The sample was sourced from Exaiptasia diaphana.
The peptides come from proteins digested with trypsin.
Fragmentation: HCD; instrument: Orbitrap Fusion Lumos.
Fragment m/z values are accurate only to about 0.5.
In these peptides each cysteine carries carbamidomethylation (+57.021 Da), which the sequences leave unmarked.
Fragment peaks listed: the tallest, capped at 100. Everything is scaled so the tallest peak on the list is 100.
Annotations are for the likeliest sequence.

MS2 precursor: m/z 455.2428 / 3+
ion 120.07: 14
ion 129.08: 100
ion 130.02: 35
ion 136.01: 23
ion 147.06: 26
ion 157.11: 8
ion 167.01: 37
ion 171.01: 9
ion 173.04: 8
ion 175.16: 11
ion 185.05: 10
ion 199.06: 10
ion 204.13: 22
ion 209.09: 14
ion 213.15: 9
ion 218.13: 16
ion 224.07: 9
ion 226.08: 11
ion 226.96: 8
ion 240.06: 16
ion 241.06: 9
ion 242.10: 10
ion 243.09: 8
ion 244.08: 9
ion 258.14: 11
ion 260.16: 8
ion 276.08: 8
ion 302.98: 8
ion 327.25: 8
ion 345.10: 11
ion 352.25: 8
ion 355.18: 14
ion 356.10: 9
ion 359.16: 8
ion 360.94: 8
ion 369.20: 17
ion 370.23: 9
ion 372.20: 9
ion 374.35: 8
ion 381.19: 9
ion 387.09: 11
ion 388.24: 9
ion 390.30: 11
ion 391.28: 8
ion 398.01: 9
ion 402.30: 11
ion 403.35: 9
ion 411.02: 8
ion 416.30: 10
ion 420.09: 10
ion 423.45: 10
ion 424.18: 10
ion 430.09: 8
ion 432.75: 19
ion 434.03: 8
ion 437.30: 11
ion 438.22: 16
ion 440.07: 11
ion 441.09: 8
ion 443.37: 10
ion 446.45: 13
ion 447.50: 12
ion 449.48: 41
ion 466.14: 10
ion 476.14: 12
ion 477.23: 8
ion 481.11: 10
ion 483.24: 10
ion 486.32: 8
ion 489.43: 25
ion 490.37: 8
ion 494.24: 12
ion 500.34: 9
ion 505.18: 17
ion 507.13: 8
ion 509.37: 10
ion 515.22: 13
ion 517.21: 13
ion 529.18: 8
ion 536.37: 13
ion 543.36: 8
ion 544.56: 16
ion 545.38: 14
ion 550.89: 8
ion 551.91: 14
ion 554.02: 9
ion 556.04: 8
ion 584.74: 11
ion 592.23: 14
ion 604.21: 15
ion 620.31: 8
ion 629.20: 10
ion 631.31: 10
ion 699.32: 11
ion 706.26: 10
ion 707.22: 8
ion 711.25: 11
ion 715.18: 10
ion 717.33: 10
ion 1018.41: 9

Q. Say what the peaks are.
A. 147.06 y1 +K | 218.13 y2 +A | 476.14 y4 +EE | 604.21 y5 +K | 302.98 y5 2+ | 717.33 y6 +L | 489.43 y8 2+ +PY | 554.02 y9 2+ +E | 258.14 b2 +EK | 387.09 b3 +E | 509.37 b8 2+ | 129.08 y1-H2O | 240.06 b2-H2O or y6 3+ | 449.48 parent-H2O 3+ | 136.01 Imm-Y

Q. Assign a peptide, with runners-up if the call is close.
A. EKEPYLKEEAK - high, 99%

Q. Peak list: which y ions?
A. y1, y2, y4, y5, y6, y8 and y9.

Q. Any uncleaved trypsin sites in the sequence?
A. Missed cleavage count: 2; located after K2 and K7.

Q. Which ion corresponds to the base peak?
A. The peak at m/z 129.08 is assigned to y1-H2O, which represents the last residue (K), charge 1+ after loss of water.

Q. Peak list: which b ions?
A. b2, b3 and b8.